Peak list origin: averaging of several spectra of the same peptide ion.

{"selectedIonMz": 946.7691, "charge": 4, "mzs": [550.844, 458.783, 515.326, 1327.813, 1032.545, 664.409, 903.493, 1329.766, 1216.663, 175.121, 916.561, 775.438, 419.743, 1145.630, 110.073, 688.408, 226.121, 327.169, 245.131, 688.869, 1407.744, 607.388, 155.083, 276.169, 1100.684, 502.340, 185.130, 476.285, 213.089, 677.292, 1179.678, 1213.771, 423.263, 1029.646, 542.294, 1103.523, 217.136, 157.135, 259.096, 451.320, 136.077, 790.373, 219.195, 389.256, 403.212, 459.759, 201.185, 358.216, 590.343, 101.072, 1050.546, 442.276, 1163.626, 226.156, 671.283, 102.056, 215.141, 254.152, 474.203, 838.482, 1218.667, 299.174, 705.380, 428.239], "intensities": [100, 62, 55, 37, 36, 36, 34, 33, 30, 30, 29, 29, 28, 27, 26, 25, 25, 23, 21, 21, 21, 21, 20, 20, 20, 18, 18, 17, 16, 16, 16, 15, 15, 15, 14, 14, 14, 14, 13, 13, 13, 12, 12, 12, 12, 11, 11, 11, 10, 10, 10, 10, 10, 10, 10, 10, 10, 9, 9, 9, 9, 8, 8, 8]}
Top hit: [iTRAQ8plex]-RAEIAAIALNPQTPDFNNTILALEQSGELLTR
Assignment confidence: 99%
Modified residues: an iTRAQ 8-plex tag on the N-terminus | Theoretical neutral mass: 3783.0474 Da | Intensity explained: 64% | Order taken from the database: R1-A5, P11-L21, G27-E28
Assignments: 550.844 (b8++), 458.783 (b6++), 515.326 (b7++), 1327.813 (b10), 1032.545 (y9), 664.409 (b10++), 903.493 (y8), 1216.663 (y11), 175.121 (y1), 916.561 (b6), 775.438 (y7), 1145.630 (y10), 688.408 (y6), 226.121 (int(PQ)), 327.169 (int(PQT)), 607.388 (b9++), 276.169 (y2), 1100.684 (b8), 502.340 (y4), 185.130 (int(IA)), 213.089 (int(PD)), 1213.771 (b9), 423.263 (b5++), 1029.646 (b7), 157.135 (int(IA-CO)), 389.256 (y3), 101.072 (imm. Q), 442.276 (int(NTIL)), 102.056 (imm. E), 215.141 (int(TI)), 474.203 (int(PDFN)), 299.174 (int(ALN))

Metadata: Source organism: Escherichia coli. MS2 fragmentation method: HCD.